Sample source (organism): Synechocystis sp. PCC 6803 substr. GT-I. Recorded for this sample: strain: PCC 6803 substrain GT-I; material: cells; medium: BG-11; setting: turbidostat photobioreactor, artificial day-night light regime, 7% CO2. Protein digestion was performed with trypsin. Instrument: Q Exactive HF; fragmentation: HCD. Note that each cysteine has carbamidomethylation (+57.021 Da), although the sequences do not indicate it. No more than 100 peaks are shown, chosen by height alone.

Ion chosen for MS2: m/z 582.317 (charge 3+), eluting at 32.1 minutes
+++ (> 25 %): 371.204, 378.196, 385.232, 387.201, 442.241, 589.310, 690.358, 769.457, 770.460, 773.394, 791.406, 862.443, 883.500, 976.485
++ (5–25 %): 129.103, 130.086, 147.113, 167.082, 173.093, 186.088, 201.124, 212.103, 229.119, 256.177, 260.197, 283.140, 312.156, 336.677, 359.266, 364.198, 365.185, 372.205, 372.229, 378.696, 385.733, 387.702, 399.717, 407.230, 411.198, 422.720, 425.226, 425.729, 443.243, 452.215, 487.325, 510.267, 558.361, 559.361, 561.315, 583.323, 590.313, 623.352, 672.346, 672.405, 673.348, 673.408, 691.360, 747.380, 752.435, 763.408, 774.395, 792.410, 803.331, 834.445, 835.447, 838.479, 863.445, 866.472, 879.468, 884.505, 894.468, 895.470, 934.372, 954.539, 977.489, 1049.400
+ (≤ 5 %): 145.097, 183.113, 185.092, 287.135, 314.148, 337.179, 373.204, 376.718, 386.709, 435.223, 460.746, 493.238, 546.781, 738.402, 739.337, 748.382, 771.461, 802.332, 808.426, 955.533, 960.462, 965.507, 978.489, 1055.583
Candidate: RVN(+0.98)AFTTANPNAQVIK, near certain
Calculated mass: 1743.9268 Da | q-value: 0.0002 | Organism: Synechocystis sp. | Measured neutral mass: 1743.929 Da | Order taken from the database: R1-V2
Annotation:
129.103,y1-H2O
130.086,y1-NH3
145.097,internal-TA-CO
147.113,y1
173.093,internal-TA
186.088,internal-AN
212.103,internal-NP
256.177,b2
260.197,y2
283.140,internal-ANP
287.135,internal-TAN
314.148,internal-NAQ
336.677,b6-H2O++
337.179,b6-H2O++ isotope
359.266,y3
371.204,b3
372.205,b3 isotope
376.718,y7-NH3++
385.232,y7++
385.733,y7++ isotope
387.201,b7-H2O++
387.702,b7-H2O++ isotope
411.198,internal-PNAQ
422.720,b8-H2O++
442.241,b4
443.243,b4 isotope
487.325,y4
510.267,internal-PNAQV
558.361,y5
559.361,y5 isotope
561.315,a5
589.310,b5
590.313,b5 isotope
623.352,internal-PNAQVI
672.346,b6-H2O
672.405,y6
673.348,b6-H2O isotope
673.408,y6 isotope
690.358,b6
691.360,b6 isotope
752.435,y7-NH3
763.408,a7
769.457,y7
770.460,y7 isotope
771.461,y7 2nd isotope
773.394,b7-H2O
774.395,b7-H2O isotope
791.406,b7
792.410,b7 isotope
834.445,a8
835.447,a8 isotope
862.443,b8
863.445,b8 isotope
866.472,y8-NH3
883.500,y8
884.505,y8 isotope
954.539,y9
976.485,b9
977.489,b9 isotope
978.489,b9 2nd isotope
1055.583,y10